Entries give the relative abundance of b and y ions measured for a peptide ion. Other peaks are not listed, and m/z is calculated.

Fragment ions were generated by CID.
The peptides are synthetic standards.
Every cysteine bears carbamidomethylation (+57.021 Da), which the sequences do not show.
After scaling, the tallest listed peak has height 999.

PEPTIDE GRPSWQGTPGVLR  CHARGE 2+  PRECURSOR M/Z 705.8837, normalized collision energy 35
214.130  125 <b2> / 288.203  45 <y2> / 356.680  11 <b6++> / 387.271  23 <y3> / 398.215  34 <b4> / 435.714  11 <b8++> / 444.293  34 <y4> / 507.280  45 <y9++> / 512.752  23 <b10++> / 541.346  386 <y5>
562.286  57 <b11++> / 584.294  57 <b5> / 599.322  318 <y11++> / 618.828  34 <b12++> / 642.393  125 <y6> / 677.373  114 <y12++> / 699.415  318 <y7> / 712.353  34 <b6> / 769.374  57 <b7> / 827.473  307 <y8>
870.422  352 <b8> / 967.474  34 <b9> / 1013.553  125 <y9> / 1024.496  57 <b10> / 1100.585  79 <y10> / 1123.564  170 <b11> / 1197.637  999 <y11> / 1236.648  352 <b12>

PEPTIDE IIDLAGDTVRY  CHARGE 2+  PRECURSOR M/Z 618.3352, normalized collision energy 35
227.175  100 <b2> / 338.182  140 <y2> / 342.202  290 <b3> / 437.251  70 <y3> / 455.286  140 <b4> / 505.251  20 <y9++> / 526.324  440 <b5> / 527.798  599 <b10++> / 538.298  100 <y4> / 583.345  60 <b6>
653.325  130 <y5> / 698.372  60 <b7> / 710.347  999 <y6> / 781.384  500 <y7> / 799.420  40 <b8> / 894.468  120 <y8> / 898.488  60 <b9> / 1009.495  529 <y9> / 1054.589  80 <b10> / 1122.579  20 <y10>

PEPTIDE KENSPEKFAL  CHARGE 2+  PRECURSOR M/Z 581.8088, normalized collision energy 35
203.139  20 <y2> / 258.145  20 <b2> / 343.161  10 <b6++> / 350.207  10 <y3> / 352.703  40 <y6++> / 372.188  10 <b3> / 396.219  20 <y7++> / 407.209  20 <b7++> / 453.240  50 <y8++> / 459.220  110 <b4>
478.302  40 <y4> / 480.743  120 <b8++> / 516.261  999 <b9++> / 517.761  60 <y9++> / 556.273  60 <b5> / 607.345  20 <y5> / 685.315  60 <b6> / 704.398  150 <y6> / 791.430  30 <y7> / 813.410  130 <b7>
905.473  60 <y8> / 960.479  50 <b8> / 1031.516  30 <b9> / 1034.515  60 <y9>

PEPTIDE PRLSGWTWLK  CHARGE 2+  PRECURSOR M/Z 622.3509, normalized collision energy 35
254.161  90 <b2> / 256.153  10 <b5++> / 260.197  220 <y2> / 349.193  30 <b6++> / 367.245  30 <b3> / 399.716  60 <b7++> / 439.232  110 <y7++> / 446.276  200 <y3> / 454.277  40 <b4> / 492.756  320 <b8++>
495.774  20 <y8++> / 511.299  60 <b5> / 547.324  170 <y4> / 549.298  150 <b9++> / 573.825  110 <y9++> / 697.378  270 <b6> / 733.403  40 <y5> / 790.425  60 <y6> / 798.426  390 <b7> / 877.457  60 <y7>
984.505  979 <b8> / 990.541  230 <y8> / 1097.589  999 <b9>

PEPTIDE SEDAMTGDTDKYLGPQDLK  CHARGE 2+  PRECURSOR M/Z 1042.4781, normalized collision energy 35
332.109  60 <b3> / 375.224  90 <y3> / 403.146  60 <b4> / 503.282  20 <y4> / 531.303  20 <y9++> / 534.186  40 <b5> / 588.817  20 <y10++> / 600.335  260 <y5> / 635.234  70 <b6> / 639.340  90 <y11++>
657.357  909 <y6> / 692.256  50 <b7> / 714.303  20 <b13++> / 725.365  60 <y13++> / 742.814  20 <b14++> / 770.441  480 <y7> / 775.888  290 <y14++> / 791.341  10 <b15++> / 807.283  140 <b8> / 841.409  250 <y15++>
855.370  20 <b16++> / 876.927  999 <y16++> / 908.330  60 <b9> / 912.883  100 <b17++> / 933.504  609 <y8> / 934.441  699 <y17++> / 969.425  80 <b18++> / 998.962  60 <y18++> / 1023.357  170 <b10> / 1061.599  490 <y9>
1151.452  100 <b11> / 1176.626  170 <y10> / 1277.674  559 <y11> / 1314.515  320 <b12> / 1392.701  140 <y12> / 1427.599  809 <b13> / 1449.722  529 <y13> / 1484.621  260 <b14> / 1550.770  350 <y14> / 1681.810  70 <y15>
1709.732  70 <b16> / 1752.847  20 <y16> / 1824.759  539 <b17> / 1937.843  30 <b18>

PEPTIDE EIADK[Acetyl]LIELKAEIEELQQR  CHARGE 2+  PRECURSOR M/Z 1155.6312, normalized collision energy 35
431.236  30 <y3> / 544.320  110 <y4> / 599.304  60 <b5> / 673.363  160 <y5> / 678.878  10 <y11++> / 712.388  120 <b6> / 743.399  10 <y12++> / 799.941  20 <y13++> / 802.405  220 <y6> / 819.453  20 <b14++>
825.472  120 <b7> / 856.483  60 <y14++> / 883.975  20 <b15++> / 915.489  280 <y7> / 941.536  589 <y15++> / 954.514  200 <b8> / 999.049  90 <y16++> / 1004.546  20 <b17++> / 1034.568  160 <y17++> / 1044.532  380 <y8>
1067.598  150 <b9> / 1068.575  40 <b18++> / 1091.110  100 <y18++> / 1115.569  999 <y9> / 1195.693  20 <b10> / 1243.664  679 <y10> / 1266.730  150 <b11> / 1356.748  490 <y11> / 1395.773  130 <b12> / 1485.791  559 <y12>
1508.857  70 <b13> / 1598.875  320 <y13> / 1637.900  40 <b14> / 1711.959  110 <y14> / 1880.026  30 <b16> / 1882.064  10 <y15>

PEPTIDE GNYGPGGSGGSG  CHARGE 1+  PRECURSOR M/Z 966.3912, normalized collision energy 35
364.146  20 <y5> / 421.168  20 <y6> / 546.231  20 <b6> / 575.242  789 <y8> / 603.252  60 <b7> / 632.263  999 <y9> / 690.284  170 <b8> / 747.306  70 <b9> / 795.327  819 <y10> / 804.327  100 <b10>
891.359  300 <b11> / 909.370  90 <y11>

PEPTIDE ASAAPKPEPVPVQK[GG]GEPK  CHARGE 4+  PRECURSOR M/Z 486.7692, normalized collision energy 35
159.076  30 <b2> / 230.114  10 <b3> / 244.166  30 <y2> / 301.151  20 <b4> / 398.203  10 <b5> / 425.227  20 <b9++> / 430.230  20 <y4> / 474.761  10 <b10++> / 498.777  150 <y8++> / 548.642  300 <y14+++>
572.822  230 <b12++> / 596.000  999 <y16+++> / 625.011  120 <y17+++> / 672.367  20 <y5> / 709.886  20 <y12++> / 800.426  10 <y6> / 996.547  10 <y8>